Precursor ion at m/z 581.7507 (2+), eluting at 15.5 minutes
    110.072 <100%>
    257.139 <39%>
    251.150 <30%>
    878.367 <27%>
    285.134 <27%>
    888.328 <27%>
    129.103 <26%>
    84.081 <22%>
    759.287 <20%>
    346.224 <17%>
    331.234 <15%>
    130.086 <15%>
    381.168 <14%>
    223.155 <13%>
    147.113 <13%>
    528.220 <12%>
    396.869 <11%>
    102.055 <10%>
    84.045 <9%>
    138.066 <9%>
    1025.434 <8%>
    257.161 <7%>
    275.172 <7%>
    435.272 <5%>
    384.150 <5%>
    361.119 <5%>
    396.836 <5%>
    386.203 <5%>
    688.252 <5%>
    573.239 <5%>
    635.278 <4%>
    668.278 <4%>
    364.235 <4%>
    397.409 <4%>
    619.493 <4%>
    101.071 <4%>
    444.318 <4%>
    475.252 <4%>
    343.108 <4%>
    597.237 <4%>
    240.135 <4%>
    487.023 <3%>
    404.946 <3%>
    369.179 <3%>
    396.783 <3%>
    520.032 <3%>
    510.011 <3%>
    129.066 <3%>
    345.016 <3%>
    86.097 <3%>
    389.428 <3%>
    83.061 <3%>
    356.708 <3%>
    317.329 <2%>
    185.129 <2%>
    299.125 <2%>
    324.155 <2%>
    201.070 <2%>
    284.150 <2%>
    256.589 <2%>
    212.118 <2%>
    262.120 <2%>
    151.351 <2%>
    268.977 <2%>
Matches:
1) HFNEC(cam)AEQK [very high]
Formula: C48H71N15O17S
Monoisotopic mass: 1161.4873 Da
Mass error: -0.4 ppm
Backbone bonds with an ion: 7 of 8
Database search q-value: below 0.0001
From protein: Formimidoylglutamase (hutG, A0AAE6M9M9)
Precursor neutral mass: 1161.487 Da
Residues the ladder does not order: N3-E4
Annotation:
    110.072 <100%> <H immonium>
    257.139 <39%> <a(2)>
    251.150 <30%> <none>
    878.367 <27%> <y(7)>
    285.134 <27%> <b(2)>
    888.328 <27%> <b(7)>
    129.103 <26%> <y(1)-18>
    84.081 <22%> <K-17 immonium>
    759.287 <20%> <b(6)>
    346.224 <17%> <none>
    331.234 <15%> <none>
    130.086 <15%> <y(1)-17>
    381.168 <14%> <b(3)-18>
    223.155 <13%> <none>
    147.113 <13%> <y(1)>
    528.220 <12%> <b(4)>
    396.869 <11%> <none>
    102.055 <10%> <E immonium>
    84.045 <9%> <E-18 immonium>
    138.066 <9%> <none>
    1025.434 <8%> <y(8)>
    257.161 <7%> <y(2)-18>
    275.172 <7%> <y(2)>
    435.272 <5%> <none>
    384.150 <5%> <none>
    361.119 <5%> <internal EC(cam)A>
    396.836 <5%> <none>
    386.203 <5%> <y(3)-18>
    688.252 <5%> <b(5)>
    573.239 <5%> <precursor-17^2>
    635.278 <4%> <y(5)>
    668.278 <4%> <none>
    364.235 <4%> <none>
    397.409 <4%> <none>
    619.493 <4%> <none>
    101.071 <4%> <Q immonium>
    444.318 <4%> <none>
    475.252 <4%> <y(4)>
    343.108 <4%> <internal EC(cam)A-18>
    597.237 <4%> <none>
    240.135 <4%> <none>
    487.023 <3%> <none>
    404.946 <3%> <none>
    369.179 <3%> <none>
    396.783 <3%> <none>
    520.032 <3%> <none>
    510.011 <3%> <none>
    129.066 <3%> <none>
    345.016 <3%> <none>
    86.097 <3%> <none>
    389.428 <3%> <none>
    83.061 <3%> <none>
    356.708 <3%> <none>
    317.329 <2%> <none>
    185.129 <2%> <none>
    299.125 <2%> <none>
    324.155 <2%> <none>
    201.070 <2%> <none>
    284.150 <2%> <none>
    256.589 <2%> <none>
    212.118 <2%> <none>
    262.120 <2%> <internal FN>
    151.351 <2%> <none>
    268.977 <2%> <none>

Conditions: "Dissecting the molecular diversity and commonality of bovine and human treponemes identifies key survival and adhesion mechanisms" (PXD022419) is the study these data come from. Conditions of this sample: organism: Treponema phagedenis; material: cell pellet. The protein sample was treated with trypsin for digestion. Data were collected on Q Exactive.